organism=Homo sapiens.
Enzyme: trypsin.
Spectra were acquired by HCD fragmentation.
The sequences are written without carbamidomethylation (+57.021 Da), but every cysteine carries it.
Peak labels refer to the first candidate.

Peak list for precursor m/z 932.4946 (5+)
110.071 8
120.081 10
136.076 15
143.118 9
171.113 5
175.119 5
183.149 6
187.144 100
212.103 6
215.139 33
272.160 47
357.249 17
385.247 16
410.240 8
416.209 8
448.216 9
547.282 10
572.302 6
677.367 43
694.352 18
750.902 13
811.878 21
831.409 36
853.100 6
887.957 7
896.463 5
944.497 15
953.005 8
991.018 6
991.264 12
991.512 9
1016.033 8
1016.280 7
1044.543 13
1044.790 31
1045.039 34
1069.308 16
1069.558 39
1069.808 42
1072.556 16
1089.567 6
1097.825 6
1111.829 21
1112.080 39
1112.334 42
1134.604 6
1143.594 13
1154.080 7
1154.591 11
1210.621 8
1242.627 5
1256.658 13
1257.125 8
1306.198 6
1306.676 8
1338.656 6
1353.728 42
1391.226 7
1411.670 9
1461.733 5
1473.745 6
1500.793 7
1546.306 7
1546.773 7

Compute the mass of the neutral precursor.
Neutral mass = 5 × (m/z − 1.00728) = 4657.437 Da.

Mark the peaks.
y1 = 175.119 | y4 = 448.216 | y5 = 547.282 | y6 = 694.352 | y7 = 831.409 | y7++ = 416.209 | y8 = 944.497 | y9 = 1072.556 | y10 = 1143.594 | y10++ = 572.302 | y12 = 1353.728 | y12++ = 677.367 | y13 = 1500.793 | y13++ = 750.902 | y15++ = 896.463 | y16++ = 953.005 | y18++ = 1089.567 | y19++ = 1154.080 | y20++ = 1210.621 | y21+++ = 853.100 | b2 = 215.139 | b3 = 272.160 | b4 = 385.247 | y15-NH3++ = 887.957 | a2 = 187.144 | a4 = 357.249 | int(LG-CO) = 143.118 | int(LG) = 171.113 | int(PLAQ) = 410.240 | imm(H) = 110.071 | imm(F) = 120.081 | imm(Y) = 136.076 | y19++ 13C = 1154.591

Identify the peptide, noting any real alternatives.
TLGLVDVSWNAIRIGMYVLHLESWLQYFPLAQIHFVSGER
Posterior probability: 99%

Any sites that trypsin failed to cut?
1, after R13.